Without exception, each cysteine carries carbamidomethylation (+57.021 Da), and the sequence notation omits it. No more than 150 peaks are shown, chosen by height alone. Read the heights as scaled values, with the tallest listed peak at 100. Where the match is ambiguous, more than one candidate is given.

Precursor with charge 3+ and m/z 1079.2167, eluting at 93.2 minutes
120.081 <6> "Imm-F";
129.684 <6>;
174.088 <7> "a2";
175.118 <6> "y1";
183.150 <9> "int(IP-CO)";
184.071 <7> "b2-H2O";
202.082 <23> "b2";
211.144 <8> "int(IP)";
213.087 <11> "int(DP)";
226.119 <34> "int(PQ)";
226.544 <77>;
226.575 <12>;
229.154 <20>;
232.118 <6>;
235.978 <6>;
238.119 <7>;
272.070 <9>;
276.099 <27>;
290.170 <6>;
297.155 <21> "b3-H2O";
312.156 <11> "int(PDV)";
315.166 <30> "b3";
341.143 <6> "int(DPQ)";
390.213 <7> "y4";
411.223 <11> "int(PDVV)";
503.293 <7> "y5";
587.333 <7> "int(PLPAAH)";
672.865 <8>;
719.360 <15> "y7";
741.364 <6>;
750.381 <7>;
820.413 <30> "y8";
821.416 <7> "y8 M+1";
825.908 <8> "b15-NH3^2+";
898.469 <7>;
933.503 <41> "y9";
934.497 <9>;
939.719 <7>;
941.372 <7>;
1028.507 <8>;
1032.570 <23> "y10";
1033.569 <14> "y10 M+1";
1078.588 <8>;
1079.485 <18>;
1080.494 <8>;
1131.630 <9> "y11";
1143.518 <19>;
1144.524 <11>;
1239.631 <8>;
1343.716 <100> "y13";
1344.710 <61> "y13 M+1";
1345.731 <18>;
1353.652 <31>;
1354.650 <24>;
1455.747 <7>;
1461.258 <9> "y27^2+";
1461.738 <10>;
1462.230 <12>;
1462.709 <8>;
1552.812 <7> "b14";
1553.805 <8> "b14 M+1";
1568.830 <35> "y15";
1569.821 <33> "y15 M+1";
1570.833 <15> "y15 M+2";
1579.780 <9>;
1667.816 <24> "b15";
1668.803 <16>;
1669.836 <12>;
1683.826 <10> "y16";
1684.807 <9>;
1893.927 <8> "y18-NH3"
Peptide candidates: {"NSIPLPAAHYFNNIDPQPDVVITSEIASGR": "90%"}
PTMs: none | Precursor error: -0.8 ppm | Matched intensity: 59% | Protein match: LuxR family transcriptional regulator (CBS1_07530, A0ABX5QSV3) | Location: 55-84 | Organism: Fervidobacterium changbaicum | Residues whose order the peaks leave open: N1-S2, P4-I14, P16-Q17, P18-D19, S24-E25, A27-G29

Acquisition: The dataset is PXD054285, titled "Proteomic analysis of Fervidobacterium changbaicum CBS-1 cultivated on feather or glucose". Source organism: Fervidobacterium changbaicum. The sample: strain: CBS-1; genome: CP026721. The peptides result from digestion with trypsin. The mass spectrometer was Orbitrap Exploris 480.